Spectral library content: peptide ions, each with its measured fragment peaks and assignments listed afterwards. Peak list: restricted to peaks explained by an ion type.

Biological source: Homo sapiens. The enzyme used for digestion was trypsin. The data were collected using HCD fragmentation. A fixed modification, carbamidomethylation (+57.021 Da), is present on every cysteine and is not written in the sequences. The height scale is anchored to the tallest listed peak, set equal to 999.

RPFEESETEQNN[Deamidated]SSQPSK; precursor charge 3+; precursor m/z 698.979
129.10 86 y(1)-H2O
130.09 71 y(1)-NH3
147.11 127 y(1)
157.10 15 y(3)-H2O++
167.08 15 int. PS-H2O
185.09 63 int. PS
189.09 14 int. ES-CO
198.09 12 int. SQ-H2O
199.07 38 int. ES-H2O
203.10 55 int. ET-CO
213.09 58 int. ET-H2O
216.10 11 int. SQ
216.13 58 y(2)-H2O
217.08 27 int. ES
217.13 38 int. PF-CO
231.10 69 int. ET
234.14 129 y(2)
237.13 11 b(2)-NH3
241.08 18 int. EE-H2O
245.13 33 int. PF
254.16 125 b(2)
259.09 10 int. EE
313.19 90 y(3)-H2O
331.20 999 y(3)
373.68 10 b(6)++
374.17 29 int. PFE
383.22 17 b(3)-H2O
401.23 38 b(3)
441.25 30 y(4)-H2O
442.23 85 y(4)-NH3
479.72 74 b(8)-H2O++
486.72 44 y(9)-H2O++
488.72 45 b(8)++
530.27 92 b(4)
544.24 54 b(9)-H2O++
546.29 102 y(5)
553.24 17 b(9)++
608.27 26 b(10)-H2O++
631.32 18 a(5)
633.32 179 y(6)
641.30 13 b(5)-H2O
659.31 201 b(5)
728.34 67 b(6)-H2O
730.34 46 y(7)-H2O
746.35 124 b(6)
748.35 101 y(7)
844.38 45 y(8)-H2O
847.39 81 a(7)
857.38 39 b(7)-H2O
862.39 182 y(8)
875.39 318 b(7)
958.43 146 b(8)-H2O
973.42 114 y(9)-NH3
976.44 157 b(8)
990.45 63 y(9)
1077.48 32 a(9)
1087.47 49 b(9)-H2O
1105.48 165 b(9)
1119.50 31 y(10)
1233.53 36 b(10)
1234.53 39 b(10) 13C
Reliability: 0.95

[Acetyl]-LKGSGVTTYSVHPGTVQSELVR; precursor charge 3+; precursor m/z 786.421
171.11 25 b(3)++
175.12 104 y(1)
201.12 25 int. VT
228.13 59 int. VQ
235.12 19 int. HP
256.13 32 int. PGT
256.20 25 a(2)
267.17 85 b(2)-NH3
284.20 478 b(2)
301.15 20 int. GSGV
315.17 47 int. VQS
341.22 148 b(3)
387.27 28 y(3)
428.25 31 b(4)
543.30 83 y(10)++
556.34 26 a(6)
566.33 22 b(6)-H2O
584.34 30 b(6)
602.83 34 y(11)-H2O++
611.83 93 y(11)++
636.83 20 b(12)++
637.33 29 b(12)++ 13C
704.88 41 y(13)++
705.39 44 y(13)++ 13C
731.40 39 y(6)
768.42 73 b(8)-H2O
780.42 27 parent-H2O+++
836.93 76 y(15)++
887.46 253 y(16)++
931.52 22 y(8)
936.99 56 y(17)++
965.50 145 y(18)++
988.55 61 y(9)
1000.51 26 y(19)-NH3++
1009.02 151 y(19)++
1018.52 20 b(10)-H2O
1028.53 93 y(20)-H2O++
1037.53 999 y(20)++
1085.59 826 y(10)
1222.65 239 y(11)
1272.66 22 b(12)
1321.72 44 y(12)
1408.75 82 y(13)
1571.82 32 y(14)
Reliability: 0.90
Next best: LK[Acetyl]GSGVTTYSVHPGTVQSELVR: 0.10